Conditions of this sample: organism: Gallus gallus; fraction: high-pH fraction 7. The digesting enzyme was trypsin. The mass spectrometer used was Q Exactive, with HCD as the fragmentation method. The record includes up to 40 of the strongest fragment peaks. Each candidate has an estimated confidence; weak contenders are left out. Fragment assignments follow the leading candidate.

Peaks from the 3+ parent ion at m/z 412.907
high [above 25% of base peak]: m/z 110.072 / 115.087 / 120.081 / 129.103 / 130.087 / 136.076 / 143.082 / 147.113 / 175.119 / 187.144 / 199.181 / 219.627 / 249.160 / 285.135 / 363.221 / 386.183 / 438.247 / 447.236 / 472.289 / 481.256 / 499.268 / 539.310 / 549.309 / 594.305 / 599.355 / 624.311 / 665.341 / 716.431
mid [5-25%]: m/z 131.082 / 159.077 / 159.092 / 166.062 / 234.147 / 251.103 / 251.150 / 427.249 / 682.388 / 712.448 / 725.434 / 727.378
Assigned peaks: 147.113 [y1+], 234.147 [y2+], 716.431 [y6+], 427.249 [y7++], 143.082 [b2+], 129.103 [y1-H2O+], 130.087 [y1-NH3+], 539.310 [y9-NH3++], 115.087 [a2+], 110.072 [imm. H]
Best hit: AAQLHLQLQSK
How sure: 0.99
Alternative assignments: none found
Calculated mass: 1235.6986 Da
Bond coverage: 5 of 10
Peptide ends: one end was not made by the enzyme